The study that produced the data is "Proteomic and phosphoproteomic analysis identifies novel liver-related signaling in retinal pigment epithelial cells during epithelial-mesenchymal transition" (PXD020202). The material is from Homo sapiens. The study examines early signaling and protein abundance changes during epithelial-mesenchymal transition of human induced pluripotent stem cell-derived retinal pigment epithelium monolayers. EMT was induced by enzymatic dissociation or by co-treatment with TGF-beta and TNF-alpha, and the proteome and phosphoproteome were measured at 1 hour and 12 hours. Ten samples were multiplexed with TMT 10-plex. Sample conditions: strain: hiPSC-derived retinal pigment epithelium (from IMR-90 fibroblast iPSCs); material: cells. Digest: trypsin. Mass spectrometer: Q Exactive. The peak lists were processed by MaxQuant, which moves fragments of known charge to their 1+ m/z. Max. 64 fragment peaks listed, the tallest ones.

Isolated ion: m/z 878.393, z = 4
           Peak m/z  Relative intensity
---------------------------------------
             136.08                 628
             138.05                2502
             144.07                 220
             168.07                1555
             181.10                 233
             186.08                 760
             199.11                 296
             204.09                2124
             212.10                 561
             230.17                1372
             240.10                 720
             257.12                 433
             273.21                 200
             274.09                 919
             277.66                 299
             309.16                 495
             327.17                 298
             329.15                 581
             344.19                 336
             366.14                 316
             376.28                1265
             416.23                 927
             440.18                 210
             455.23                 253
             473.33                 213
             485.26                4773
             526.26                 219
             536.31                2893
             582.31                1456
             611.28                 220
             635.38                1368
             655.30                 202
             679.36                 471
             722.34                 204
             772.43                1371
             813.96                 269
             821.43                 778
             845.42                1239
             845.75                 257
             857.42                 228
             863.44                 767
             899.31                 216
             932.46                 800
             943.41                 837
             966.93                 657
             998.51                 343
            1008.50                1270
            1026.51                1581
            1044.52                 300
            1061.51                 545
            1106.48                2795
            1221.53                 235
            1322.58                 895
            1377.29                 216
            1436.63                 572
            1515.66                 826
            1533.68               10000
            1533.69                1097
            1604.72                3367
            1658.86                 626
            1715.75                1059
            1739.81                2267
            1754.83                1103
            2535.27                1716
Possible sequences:
- (+229.16)-ADS(+79.97)PPPSYPTQQAEQAPNTC(+57.02)EC(+57.02)HVC(+57.02)K(+229.16) (prob. 99%)
Modifications: a TMT 6/10/11-plex tag on the N-terminus, phosphorylation on S3, carbamidomethylation on C20, carbamidomethylation on C22, carbamidomethylation on C25 and a TMT 6/10/11-plex tag on K26 | Molecular formula: C138[13C]8H227N38[15N]2O52PS3 | Bond coverage: 14 of 25 | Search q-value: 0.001 | Neutral mass: 3509.543 Da
Interpreted peaks:
- Y immonium, 136.08
- internal PT-H2O, 181.10
- internal PT, 199.11
- internal PN, 212.10
- intact tag, 230.17
- internal QQ, 257.12
- a1, 273.21
- internal PTQ-H2O, 309.16
- internal PTQ, 327.17
- internal QAE, 329.15
- y1, 376.28
- b2, 416.23
- internal PTQQ, 455.23
- b3-H3PO4, 485.26
- internal PTQQA, 526.26
- y2, 536.31
- b4-H3PO4, 582.31
- y7 2+, 611.28
- y3, 635.38
- internal PTQQAE, 655.30
- b5-H3PO4, 679.36
- y4, 772.43
- b7-H3PO4, 863.44
- y5, 932.46
- b7-H2O, 943.41
- y14 2+, 966.93
- b8-H3PO4, 1026.51
- y6, 1061.51
- b8-H2O, 1106.48
- b9, 1221.53
- b10, 1322.58
- y9, 1436.63
- y10-H2O, 1515.66
- y10, 1533.68
- y11, 1604.72
- y12-NH3, 1715.75